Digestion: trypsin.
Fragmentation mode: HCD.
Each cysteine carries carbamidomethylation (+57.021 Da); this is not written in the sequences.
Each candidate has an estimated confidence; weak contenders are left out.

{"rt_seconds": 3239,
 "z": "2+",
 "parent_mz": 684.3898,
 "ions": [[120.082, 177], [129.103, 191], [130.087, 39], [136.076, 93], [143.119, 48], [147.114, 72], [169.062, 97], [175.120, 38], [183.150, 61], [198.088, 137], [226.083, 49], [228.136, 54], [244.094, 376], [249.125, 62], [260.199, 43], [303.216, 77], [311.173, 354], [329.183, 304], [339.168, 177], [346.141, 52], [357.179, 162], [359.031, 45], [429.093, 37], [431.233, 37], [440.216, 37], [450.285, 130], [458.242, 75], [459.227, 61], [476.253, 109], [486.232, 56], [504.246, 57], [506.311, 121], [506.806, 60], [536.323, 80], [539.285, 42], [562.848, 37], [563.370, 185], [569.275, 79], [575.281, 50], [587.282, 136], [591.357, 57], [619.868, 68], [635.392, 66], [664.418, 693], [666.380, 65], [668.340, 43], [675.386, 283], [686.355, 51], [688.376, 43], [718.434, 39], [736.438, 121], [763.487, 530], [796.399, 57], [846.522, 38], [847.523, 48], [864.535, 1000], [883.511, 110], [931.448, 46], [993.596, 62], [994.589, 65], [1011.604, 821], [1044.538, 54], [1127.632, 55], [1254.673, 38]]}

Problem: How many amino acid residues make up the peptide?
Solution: Length: 12 residues.

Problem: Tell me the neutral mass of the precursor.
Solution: The neutral mass is 1366.765 Da, from (m/z − 1.00728) × 2.

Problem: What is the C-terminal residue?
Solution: Lysine (K)

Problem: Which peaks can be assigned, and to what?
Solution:
ion	m/z
y1 +K	147.114
y2 +R	303.216
y3 +F	450.285
y4 +L	563.370
y5 +T	664.418
y6 +V	763.487
y7 +T	864.535
y8 +F	1011.604
y8 2+	506.311
y9 2+ +L	562.848
y10 2+ +G	591.357
y11 2+ +G	619.868
b3 +EGG	244.094
b4 +L	357.179
b5 +F	504.246
y1-H2O	129.103
y1-NH3	130.087
y7-H2O	846.522
y8-H2O	993.596
b2-H2O	169.062
b3-H2O	226.083
b4-H2O	339.168
b6-H2O	587.282
b7-H2O	686.355
a4	329.183
a5	476.253
precursor-H2O 2+	675.386
GGL internal	228.136
FT internal	249.125
imm. F	120.082

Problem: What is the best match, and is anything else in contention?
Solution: EGGLFTVTLFRK (99%)

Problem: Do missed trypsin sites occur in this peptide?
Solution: The enzyme failed to cut after R11, giving a count of 1.

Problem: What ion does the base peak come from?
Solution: m/z 864.535 represents y7, namely the last 7 residues (TVTLFRK), charge 1+.

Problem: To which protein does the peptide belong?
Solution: V-type proton ATPase subunit C 2 (ATP6V1C2, Q8NEY4), residues 220 to 231.

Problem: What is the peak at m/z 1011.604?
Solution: m/z 1011.604 is y8: the last 8 residues (FTVTLFRK), charge 1+.